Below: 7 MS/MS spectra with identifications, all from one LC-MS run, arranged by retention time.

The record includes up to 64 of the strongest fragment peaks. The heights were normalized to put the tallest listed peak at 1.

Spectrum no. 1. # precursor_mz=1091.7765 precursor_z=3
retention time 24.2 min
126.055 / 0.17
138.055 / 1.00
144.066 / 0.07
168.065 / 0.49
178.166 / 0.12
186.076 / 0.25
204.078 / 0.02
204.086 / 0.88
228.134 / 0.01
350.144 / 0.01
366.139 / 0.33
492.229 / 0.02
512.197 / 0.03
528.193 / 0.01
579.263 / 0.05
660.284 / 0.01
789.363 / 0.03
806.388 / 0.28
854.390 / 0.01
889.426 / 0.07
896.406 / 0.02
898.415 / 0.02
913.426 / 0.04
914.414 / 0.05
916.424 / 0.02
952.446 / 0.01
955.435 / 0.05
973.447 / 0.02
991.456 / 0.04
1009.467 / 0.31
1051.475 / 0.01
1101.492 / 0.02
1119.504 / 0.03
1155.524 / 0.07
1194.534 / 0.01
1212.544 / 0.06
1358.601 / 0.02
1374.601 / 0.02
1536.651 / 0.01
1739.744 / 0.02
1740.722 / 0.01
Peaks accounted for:
HexNAc fragment oxonium	138.055
HexNAc fragment oxonium	144.066
HexNAc-2H2O oxonium	168.065
HexNAc-H2O oxonium	186.076
HexNAc oxonium	204.086
b2+	228.134
HexHexNAc oxonium	366.139
y4+	492.229
HexHexNAcFuc oxonium	512.197
Hex2HexNAc oxonium	528.193
y5+	579.263
b6+	660.284
Y0+	806.388
Y1+	1009.467
Y1+Fuc+	1155.524
Y2+	1212.544
Y2+Fuc+	1358.601
Y3+	1374.601
Y4+	1536.651
Sequence: NISSEEK plus an N-glycan near 2467 Da; its composition is open (confidence 0.90)

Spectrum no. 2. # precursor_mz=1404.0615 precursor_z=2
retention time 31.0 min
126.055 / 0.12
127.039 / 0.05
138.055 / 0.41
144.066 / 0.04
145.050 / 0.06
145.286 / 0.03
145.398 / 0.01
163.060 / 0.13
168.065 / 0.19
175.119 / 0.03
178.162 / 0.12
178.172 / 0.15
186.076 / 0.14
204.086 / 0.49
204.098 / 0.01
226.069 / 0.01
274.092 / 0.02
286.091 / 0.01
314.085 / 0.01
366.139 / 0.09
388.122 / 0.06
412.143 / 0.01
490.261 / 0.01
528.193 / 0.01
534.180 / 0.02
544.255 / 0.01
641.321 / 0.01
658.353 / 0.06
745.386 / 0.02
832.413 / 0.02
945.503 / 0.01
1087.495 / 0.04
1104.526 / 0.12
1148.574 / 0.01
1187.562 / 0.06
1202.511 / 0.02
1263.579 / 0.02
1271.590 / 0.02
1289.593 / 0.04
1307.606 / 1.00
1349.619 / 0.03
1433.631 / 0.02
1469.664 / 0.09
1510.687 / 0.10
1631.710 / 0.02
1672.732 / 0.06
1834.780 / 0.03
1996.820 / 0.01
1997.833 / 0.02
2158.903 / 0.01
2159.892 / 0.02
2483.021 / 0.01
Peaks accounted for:
HexNAc fragment oxonium	138.055
HexNAc fragment oxonium	144.066
HexNAc-2H2O oxonium	168.065
y1+	175.119
HexNAc-H2O oxonium	186.076
HexNAc oxonium	204.086
HexHexNAc oxonium	366.139
y4+	490.261
Hex2HexNAc oxonium	528.193
y6-NH3+	641.321
y6+	658.353
y7+	745.386
y8+	832.413
Y0+	1104.526
Y1+	1307.606
Y2+	1510.687
Y3+	1672.732
Y4+	1834.780
Y5+	1996.820
Y5+ isotope	1997.833
Sequence: TGN(HexNAc2Hex8)SSPASVER (confidence 0.90)

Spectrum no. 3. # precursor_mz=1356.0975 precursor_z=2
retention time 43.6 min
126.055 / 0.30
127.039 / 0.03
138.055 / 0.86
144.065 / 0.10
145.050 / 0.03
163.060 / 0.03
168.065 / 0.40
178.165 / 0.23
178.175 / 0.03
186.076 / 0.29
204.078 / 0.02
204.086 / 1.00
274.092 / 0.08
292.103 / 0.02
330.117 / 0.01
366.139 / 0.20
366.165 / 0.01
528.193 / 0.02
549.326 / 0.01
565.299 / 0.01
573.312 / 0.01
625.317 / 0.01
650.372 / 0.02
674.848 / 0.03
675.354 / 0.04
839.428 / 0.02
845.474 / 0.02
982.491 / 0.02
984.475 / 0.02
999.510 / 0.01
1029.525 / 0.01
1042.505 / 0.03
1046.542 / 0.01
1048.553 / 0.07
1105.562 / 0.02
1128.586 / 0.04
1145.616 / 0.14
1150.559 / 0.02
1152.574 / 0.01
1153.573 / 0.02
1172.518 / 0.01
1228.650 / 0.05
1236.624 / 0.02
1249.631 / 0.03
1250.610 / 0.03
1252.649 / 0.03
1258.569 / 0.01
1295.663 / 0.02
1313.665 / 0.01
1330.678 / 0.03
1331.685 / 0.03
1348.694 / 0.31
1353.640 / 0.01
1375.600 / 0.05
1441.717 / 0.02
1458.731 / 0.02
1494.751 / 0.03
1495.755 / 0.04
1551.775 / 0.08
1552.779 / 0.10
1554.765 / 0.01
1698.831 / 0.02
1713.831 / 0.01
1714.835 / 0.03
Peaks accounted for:
HexNAc fragment oxonium	138.055
HexNAc fragment oxonium	144.065
HexNAc-2H2O oxonium	168.065
HexNAc-H2O oxonium	186.076
HexNAc oxonium	204.086
HexHexNAc oxonium	366.139
Hex2HexNAc oxonium	528.193
y5+	549.326
Y0++	573.312
y6+	650.372
Y1++	674.848
Y1++ isotope	675.354
b10-NH3+	982.491
b10+	999.510
y10-NH3+	1029.525
y10+	1046.542
Y0+	1145.616
Y1+	1348.694
Y1+Fuc+	1494.751
Y1+Fuc+ isotope	1495.755
Y2+	1551.775
Y2+ isotope	1552.779
Y3+	1713.831
Y3+ isotope	1714.835
Sequence: VPGNQTSTTLK carrying about 1566 Da of N-glycan of unsettled composition (confidence 0.90)

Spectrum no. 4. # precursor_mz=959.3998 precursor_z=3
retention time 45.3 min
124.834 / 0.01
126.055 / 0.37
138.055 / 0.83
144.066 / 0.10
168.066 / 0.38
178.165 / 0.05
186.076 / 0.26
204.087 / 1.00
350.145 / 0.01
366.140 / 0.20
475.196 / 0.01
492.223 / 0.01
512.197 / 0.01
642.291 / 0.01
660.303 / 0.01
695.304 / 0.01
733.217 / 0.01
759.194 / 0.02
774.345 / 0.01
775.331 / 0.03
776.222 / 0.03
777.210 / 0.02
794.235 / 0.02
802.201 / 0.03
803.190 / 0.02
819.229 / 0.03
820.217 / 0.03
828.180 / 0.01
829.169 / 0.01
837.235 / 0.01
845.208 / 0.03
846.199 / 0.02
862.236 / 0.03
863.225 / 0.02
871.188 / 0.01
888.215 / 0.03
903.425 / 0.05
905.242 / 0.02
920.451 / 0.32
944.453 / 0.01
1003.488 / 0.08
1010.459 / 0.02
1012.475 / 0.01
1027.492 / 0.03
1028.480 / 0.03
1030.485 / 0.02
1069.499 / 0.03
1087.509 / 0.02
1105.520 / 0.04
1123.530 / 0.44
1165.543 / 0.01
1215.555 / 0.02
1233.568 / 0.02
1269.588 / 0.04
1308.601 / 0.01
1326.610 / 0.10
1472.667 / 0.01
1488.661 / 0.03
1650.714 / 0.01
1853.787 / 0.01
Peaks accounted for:
HexNAc fragment oxonium	138.055
HexNAc fragment oxonium	144.066
HexNAc-2H2O oxonium	168.066
HexNAc-H2O oxonium	186.076
HexNAc oxonium	204.087
HexHexNAc oxonium	366.140
y4-NH3+	475.196
y4+	492.223
HexHexNAcFuc oxonium	512.197
b6-H2O+	642.291
b6+	660.303
b7+	774.345
Y0+	920.451
Y1+	1123.530
Y1+Fuc+	1269.588
Y2+	1326.610
Y2+Fuc+	1472.667
Y3+	1488.661
Y4+	1650.714
Sequence: LSVEC(cam)ANK, glycosylated (about 1956 Da of glycan, composition uncertain) (confidence 0.90)

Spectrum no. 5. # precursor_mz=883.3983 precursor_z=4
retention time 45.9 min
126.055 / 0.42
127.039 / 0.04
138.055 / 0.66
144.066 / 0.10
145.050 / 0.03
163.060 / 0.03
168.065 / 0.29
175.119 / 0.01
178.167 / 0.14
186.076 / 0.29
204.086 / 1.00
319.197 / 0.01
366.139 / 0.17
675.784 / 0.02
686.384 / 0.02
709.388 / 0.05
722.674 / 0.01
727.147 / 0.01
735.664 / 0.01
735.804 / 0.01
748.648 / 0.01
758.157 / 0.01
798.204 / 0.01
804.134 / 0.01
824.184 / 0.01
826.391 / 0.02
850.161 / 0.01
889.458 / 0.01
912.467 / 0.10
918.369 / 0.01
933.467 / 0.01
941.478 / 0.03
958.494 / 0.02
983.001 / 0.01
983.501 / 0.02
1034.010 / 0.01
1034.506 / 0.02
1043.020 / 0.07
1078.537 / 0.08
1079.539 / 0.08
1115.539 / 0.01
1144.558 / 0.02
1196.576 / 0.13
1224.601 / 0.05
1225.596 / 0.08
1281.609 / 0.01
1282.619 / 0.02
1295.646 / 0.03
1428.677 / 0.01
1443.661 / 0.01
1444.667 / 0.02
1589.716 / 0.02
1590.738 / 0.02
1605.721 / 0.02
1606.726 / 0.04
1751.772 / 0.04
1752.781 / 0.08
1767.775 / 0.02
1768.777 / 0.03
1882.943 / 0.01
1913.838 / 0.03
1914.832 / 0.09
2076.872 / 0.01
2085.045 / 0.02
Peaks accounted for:
HexNAc fragment oxonium	138.055
HexNAc fragment oxonium	144.066
HexNAc-2H2O oxonium	168.065
y1+	175.119
HexNAc-H2O oxonium	186.076
HexNAc oxonium	204.086
HexHexNAc oxonium	366.139
b7+	686.384
y7+	826.391
Y0++	941.478
Y1++	1043.020
Y2++	1144.558
y11+	1196.576
Y3++	1225.596
y12+	1295.646
Y1+	2085.045
Sequence: KNASSVVPSSVHNSANQR, glycosylated (about 1648 Da of glycan, composition uncertain), taking the precursor as the M+1 isotope peak (confidence 0.90)

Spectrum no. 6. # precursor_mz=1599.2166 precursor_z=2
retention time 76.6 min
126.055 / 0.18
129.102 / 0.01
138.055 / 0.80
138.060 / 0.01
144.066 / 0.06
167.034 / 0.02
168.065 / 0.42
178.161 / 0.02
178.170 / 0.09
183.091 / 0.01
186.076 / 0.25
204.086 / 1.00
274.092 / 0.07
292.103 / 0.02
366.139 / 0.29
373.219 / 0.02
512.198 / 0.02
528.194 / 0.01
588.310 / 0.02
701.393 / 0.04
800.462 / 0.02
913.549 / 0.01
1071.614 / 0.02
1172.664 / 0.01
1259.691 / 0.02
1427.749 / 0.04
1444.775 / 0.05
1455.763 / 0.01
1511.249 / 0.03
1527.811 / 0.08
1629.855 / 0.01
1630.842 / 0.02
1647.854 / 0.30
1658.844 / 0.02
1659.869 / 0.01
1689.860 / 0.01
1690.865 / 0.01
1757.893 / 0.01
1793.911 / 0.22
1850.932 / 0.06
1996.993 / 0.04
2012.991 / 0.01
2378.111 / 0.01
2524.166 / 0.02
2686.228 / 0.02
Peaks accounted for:
HexNAc fragment oxonium	138.055
HexNAc fragment oxonium	144.066
HexNAc-2H2O oxonium	168.065
HexNAc-H2O oxonium	186.076
HexNAc oxonium	204.086
HexHexNAc oxonium	366.139
y3+	373.219
HexHexNAcFuc oxonium	512.198
Hex2HexNAc oxonium	528.194
y5+	588.310
y6+	701.393
y7+	800.462
y8+	913.549
y10+	1071.614
y11+	1172.664
y12+	1259.691
Y0+	1444.775
Y1+	1647.854
Y1+Fuc+	1793.911
Y2+	1850.932
Y2+Fuc+	1996.993
Y3+	2012.991
Sequence: ANSTGTLVITNPTR with an N-glycan of about 1753 Da, composition not settled (confidence 0.90)

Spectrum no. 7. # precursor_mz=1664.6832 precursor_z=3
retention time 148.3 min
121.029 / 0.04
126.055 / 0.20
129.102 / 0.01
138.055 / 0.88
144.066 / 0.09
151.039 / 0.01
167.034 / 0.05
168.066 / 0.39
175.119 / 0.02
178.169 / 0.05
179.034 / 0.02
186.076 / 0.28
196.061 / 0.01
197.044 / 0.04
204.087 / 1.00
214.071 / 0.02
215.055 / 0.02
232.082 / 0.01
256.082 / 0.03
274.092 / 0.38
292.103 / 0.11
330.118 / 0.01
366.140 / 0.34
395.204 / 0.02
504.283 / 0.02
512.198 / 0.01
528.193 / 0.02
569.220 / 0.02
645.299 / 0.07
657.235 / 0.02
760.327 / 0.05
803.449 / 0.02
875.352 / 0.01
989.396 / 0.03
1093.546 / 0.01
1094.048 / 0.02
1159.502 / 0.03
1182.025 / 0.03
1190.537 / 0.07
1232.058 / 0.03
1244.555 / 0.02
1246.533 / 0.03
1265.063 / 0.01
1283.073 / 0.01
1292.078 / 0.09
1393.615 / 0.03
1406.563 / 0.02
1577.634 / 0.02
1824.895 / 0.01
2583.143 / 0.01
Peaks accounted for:
HexNAc fragment oxonium	138.055
HexNAc fragment oxonium	144.066
HexNAc-2H2O oxonium	168.066
y1+	175.119
HexNAc-H2O oxonium	186.076
HexNAc oxonium	204.087
NeuAc-H2O oxonium	274.092
NeuAc oxonium	292.103
HexHexNAc oxonium	366.140
y3+	395.204
b4+	504.283
HexHexNAcFuc oxonium	512.198
Hex2HexNAc oxonium	528.193
y5+	645.299
HexHexNAcNeuAc oxonium	657.235
y6+	760.327
b6+	803.449
y7+	875.352
y8+	989.396
y10+	1159.502
Y0++	1190.537
y11+	1246.533
Y1++	1292.078
Y2++	1393.615
y12+	1406.563
y14+	1577.634
Y1+	2583.143
Sequence: FKLDWLGNC(cam)SGLNDDSYGYR plus an N-glycan near 2612 Da; its composition is open (confidence 0.90)

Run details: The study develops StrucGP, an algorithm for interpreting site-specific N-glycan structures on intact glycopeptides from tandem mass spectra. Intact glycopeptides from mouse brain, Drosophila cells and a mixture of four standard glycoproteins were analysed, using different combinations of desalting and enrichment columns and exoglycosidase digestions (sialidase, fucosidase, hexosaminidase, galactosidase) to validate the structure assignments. Recorded for this sample: organism: Mus musculus; material: brain; treatment: untreated; extract: C18 desalting, MAX then HILIC glycopeptide enrichment. Digestion enzyme: trypsin. Fragmentation was carried out by HCD, with Orbitrap Fusion Lumos as the instrument.